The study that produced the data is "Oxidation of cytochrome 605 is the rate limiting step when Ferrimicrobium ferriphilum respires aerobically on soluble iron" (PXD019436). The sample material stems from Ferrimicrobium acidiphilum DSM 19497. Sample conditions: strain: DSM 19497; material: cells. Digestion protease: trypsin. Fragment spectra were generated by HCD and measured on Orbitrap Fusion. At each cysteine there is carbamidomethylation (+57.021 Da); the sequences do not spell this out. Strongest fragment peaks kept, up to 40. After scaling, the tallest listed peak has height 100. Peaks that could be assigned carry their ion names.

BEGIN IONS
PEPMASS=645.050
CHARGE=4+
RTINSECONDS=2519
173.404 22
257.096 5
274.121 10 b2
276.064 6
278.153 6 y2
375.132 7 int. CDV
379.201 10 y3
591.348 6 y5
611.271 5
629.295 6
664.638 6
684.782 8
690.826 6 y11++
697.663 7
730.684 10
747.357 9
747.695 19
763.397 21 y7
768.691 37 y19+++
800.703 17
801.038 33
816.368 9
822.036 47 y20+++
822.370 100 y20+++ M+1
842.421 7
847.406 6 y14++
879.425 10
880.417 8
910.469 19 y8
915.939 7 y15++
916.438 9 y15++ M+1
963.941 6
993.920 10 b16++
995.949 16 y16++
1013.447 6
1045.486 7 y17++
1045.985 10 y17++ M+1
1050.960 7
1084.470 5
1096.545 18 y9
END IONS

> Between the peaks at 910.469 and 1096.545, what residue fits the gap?
Delta = 186.076; match: tryptophan (W) (residue mass 186.079).

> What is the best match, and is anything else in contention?
1. ICDVVCHEIAHM(+15.99)WFGDLVTMK, probability 99%